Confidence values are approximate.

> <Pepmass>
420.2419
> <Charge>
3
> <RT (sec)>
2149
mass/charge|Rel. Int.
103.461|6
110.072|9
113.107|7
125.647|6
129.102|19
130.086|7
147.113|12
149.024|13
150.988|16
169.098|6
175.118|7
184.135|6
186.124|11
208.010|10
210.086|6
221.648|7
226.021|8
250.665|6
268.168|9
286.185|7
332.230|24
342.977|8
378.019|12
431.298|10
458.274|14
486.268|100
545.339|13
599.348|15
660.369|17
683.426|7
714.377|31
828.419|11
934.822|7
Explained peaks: 147.113 is y1 +K, 332.230 is y2 +K[+57.0215], 431.298 is y3 +V, 545.339 is y4 +N, 660.369 is y5 +D, 486.268 is b4, 599.348 is b5 +I, 714.377 is b6 +D, 828.419 is b7 +N, 129.102 is y1-H2O, 130.086 is y1-NH3, 458.274 is a4
ID: LRSEIDNVK[+57.0215]K
P(correct): 0.90
Next best: none
Mods: carbamidomethylation on K9
Formula: C53H95N17O18
Theoretical neutral mass: 1257.7041 Da
Share of listed intensity explained: 61%
Source protein: Keratin, type II cytoskeletal 1 (KRT1, P04264)
Residues: 408-417
Protein's organism: Homo sapiens

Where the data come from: Sample: Saccharomyces cerevisiae. Proteins were cut into peptides with trypsin. Which instrument? Orbitrap Exploris 480.